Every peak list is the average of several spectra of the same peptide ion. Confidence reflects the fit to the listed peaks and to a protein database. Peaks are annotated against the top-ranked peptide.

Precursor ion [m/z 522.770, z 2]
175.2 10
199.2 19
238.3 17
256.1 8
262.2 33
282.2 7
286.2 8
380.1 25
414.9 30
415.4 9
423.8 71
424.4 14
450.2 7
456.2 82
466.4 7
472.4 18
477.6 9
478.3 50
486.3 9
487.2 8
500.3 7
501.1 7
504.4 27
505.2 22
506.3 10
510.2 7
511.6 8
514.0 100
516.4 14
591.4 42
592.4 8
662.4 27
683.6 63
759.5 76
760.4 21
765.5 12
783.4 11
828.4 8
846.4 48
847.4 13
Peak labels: y1 = 175.2 | b2 = 199.2 | y2 = 262.2 | b3 = 286.2 | y8^2 = 423.8 | y9^2 = 472.4 | y4 = 478.3 | prec-18^2 = 514.0 | y5 = 591.4 | y5 iso1 = 592.4 | y6 = 662.4 | y7 = 759.5 | y7 iso1 = 760.4 | b8-18 = 765.5 | b8 = 783.4 | y8-18 = 828.4 | y8 = 846.4 | y8 iso1 = 847.4
Top candidate: TPSPAISESR
ID confidence: firm
Explained intensity: 59% | Backbone bonds with an ion: 8 of 9

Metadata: The material is from Schizosaccharomyces pombe. Tandem mass spectra were obtained by CID. Fragment tolerance: 0.5 m/z.